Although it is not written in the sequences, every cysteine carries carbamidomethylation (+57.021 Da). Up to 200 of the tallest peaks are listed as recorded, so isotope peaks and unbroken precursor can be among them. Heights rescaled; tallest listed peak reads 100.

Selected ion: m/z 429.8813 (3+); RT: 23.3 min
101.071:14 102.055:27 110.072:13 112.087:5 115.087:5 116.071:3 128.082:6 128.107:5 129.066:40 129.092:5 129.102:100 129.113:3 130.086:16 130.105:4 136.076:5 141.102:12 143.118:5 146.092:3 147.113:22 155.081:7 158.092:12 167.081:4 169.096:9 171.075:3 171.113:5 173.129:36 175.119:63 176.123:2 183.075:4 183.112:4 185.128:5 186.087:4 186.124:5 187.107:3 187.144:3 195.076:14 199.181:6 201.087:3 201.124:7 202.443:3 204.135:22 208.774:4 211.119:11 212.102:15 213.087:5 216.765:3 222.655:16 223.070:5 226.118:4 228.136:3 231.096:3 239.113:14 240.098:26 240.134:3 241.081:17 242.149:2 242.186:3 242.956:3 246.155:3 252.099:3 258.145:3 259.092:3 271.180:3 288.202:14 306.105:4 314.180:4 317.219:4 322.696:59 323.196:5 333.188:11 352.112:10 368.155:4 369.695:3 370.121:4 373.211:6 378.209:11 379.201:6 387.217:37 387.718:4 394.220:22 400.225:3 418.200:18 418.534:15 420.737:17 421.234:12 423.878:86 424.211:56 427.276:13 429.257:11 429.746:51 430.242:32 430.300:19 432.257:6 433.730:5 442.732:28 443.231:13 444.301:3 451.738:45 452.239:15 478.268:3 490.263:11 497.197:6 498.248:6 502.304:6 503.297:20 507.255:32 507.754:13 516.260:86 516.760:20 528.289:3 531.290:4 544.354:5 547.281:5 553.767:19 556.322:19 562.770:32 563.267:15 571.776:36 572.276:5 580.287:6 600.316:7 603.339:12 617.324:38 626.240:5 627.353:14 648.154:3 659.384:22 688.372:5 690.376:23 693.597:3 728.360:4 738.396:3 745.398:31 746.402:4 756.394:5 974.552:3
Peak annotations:
423.878 p-H2O 3+
516.260 y8 2+
175.119 y1
322.696 y5 2+
424.211 p-H2O 3+ isotope
451.738 y7 2+
387.217 y6 2+
571.776 y9-NH3 2+
507.255 y8-H2O 2+
442.732 y7-H2O 2+
102.055 imm. E
240.098 b2-NH3
516.760 y8 2+ isotope
556.322 y4-NH3
241.081 int. EE-H2O
222.655 y3 2+
452.239 y7 2+ isotope
627.353 y5-NH3
101.071 a1
239.113 b2-H2O
288.202 y2
427.276 y3-NH3
507.754 y8-H2O 2+ isotope
443.231 y7-H2O 2+ isotope
158.092 y1-NH3
378.209 y6-H2O 2+
497.197 b4-H2O
580.287 y9 2+
756.394 y6-NH3
572.276 y9-NH3 2+ isotope
626.240 b5-H2O
112.087 imm. R-NH3
323.196 y5 2+ isotope
387.718 y6 2+ isotope
314.180 y5-NH3 2+
183.075 int. EA-H2O
368.155 b3-H2O
129.113 imm. R
444.301 y3
259.092 int. EE
271.180 y2-NH3
201.087 int. EA
231.096 int. EE-CO
176.123 y1 isotope
Call: QQEEEAERLR (confidence 99%)
Mods: none
Chemical formula: C51H86N18O21
Theoretical neutral mass: 1286.6215 Da
Mass error: +0.4 ppm
Species: Homo sapiens
Neutral mass: 1286.622 Da

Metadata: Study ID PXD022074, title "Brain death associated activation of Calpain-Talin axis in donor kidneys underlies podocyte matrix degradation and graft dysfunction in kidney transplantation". The origin of the sample is Homo sapiens. Experimental condition: run type: fraction series; material: kidney cortex biopsy, pooled; fraction: gel slice 06. Proteolysis was carried out with trypsin. The experiment used Q Exactive HF as its mass spectrometer.